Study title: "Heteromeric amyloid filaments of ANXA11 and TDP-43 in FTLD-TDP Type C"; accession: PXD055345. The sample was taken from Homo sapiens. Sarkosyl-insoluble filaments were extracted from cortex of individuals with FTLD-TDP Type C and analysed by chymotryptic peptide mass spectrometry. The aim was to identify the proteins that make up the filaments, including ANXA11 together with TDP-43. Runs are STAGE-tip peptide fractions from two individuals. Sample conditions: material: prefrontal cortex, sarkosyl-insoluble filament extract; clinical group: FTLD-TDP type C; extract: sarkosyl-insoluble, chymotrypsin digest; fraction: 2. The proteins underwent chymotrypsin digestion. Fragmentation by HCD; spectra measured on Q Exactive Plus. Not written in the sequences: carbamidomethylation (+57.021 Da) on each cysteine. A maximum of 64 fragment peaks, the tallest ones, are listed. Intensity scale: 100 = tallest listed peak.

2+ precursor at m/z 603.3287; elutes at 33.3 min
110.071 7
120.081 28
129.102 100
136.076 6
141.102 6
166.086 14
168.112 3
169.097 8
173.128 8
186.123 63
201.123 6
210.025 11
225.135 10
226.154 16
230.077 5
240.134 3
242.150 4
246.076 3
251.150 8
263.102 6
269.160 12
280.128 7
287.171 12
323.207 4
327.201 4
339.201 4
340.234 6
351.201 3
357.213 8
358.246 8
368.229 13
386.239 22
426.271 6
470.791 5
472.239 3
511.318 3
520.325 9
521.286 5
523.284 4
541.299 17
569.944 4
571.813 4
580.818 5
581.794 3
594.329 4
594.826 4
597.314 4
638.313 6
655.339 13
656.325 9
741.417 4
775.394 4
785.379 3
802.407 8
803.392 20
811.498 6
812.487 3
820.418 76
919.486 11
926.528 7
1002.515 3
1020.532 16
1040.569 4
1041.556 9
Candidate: GKTVPKTVDNF
ID confidence: 0.99
Calculated monoisotopic mass: 1204.6452 Da
Precursor mass error: -1.9 ppm
Intensity explained: 62%
Bond coverage: 7 of 10
Source protein: Peptidyl-prolyl cis-trans isomerase B (PPIB, P23284)
Precursor neutral mass: 1204.643 Da
Order taken from the database: G1-K2, K6-V8
Peak annotations: [(820.418, "y7"), (186.123, "b2"), (120.081, "imm. F"), (386.239, "b4"), (803.392, "y7-NH3"), (541.299, "PKTVD internal"), (1020.532, "y9"), (226.154, "PK internal"), (166.086, "y1"), (655.339, "PKTVDN internal"), (368.229, "b4-H2O"), (269.160, "b3-H2O"), (287.171, "b3"), (919.486, "y8"), (169.097, "b2-NH3"), (358.246, "a4"), (173.128, "TV-CO internal"), (802.407, "y7-H2O"), (926.528, "b9"), (280.128, "y2"), (263.102, "y2-NH3"), (201.123, "TV internal"), (426.271, "KTVP internal"), (811.498, "b8"), (230.077, "DN internal"), (242.150, "b5^2"), (1040.569, "b10"), (594.826, "parent-H2O^2 iso1"), (327.201, "PKT internal"), (594.329, "parent-H2O^2"), (1002.515, "y9-H2O"), (168.112, "b2-H2O")]